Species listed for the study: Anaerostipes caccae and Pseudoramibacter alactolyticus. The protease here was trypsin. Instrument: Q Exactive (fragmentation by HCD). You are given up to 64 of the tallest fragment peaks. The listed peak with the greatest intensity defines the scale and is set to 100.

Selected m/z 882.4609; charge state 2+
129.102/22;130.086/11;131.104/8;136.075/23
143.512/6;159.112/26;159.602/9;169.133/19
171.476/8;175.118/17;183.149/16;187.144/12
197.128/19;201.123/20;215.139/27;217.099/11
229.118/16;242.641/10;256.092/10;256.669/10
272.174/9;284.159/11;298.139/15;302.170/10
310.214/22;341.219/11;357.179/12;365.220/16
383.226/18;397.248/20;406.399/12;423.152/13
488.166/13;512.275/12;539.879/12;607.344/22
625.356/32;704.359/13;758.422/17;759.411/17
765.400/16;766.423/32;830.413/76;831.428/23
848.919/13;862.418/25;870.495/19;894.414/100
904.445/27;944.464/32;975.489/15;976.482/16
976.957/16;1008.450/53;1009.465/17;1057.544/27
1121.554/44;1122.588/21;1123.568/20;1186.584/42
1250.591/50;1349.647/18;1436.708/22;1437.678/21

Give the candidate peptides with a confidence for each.
1. LTLSVELNPGM(ox)TAM(ox)VR: firm, 98%

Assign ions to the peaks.
  175.118 y(1)
  187.144 a(2)
  197.128 b(2)-18
  215.139 b(2)
  284.159 int(TLS-18)
  302.170 int(TLS)
  310.214 b(3)-18
  357.179 int(ELN)
  397.248 b(4)-18
  625.356 b(6)-18
  830.413 y(8)-64
  870.495 b(8)
  894.414 y(8)
  944.464 y(9)-64
  1008.450 y(9)
  1057.544 y(10)-64
  1121.554 y(10)
  1186.584 y(11)-64
  1250.591 y(11)
  1349.647 y(12)
  1436.708 y(13)

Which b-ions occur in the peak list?
b2 and b8.

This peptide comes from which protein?
Endosialidase (ANACAC_02762, B0MGP3, Anaerostipes caccae), residues 118 to 133.

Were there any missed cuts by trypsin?
Count: 0.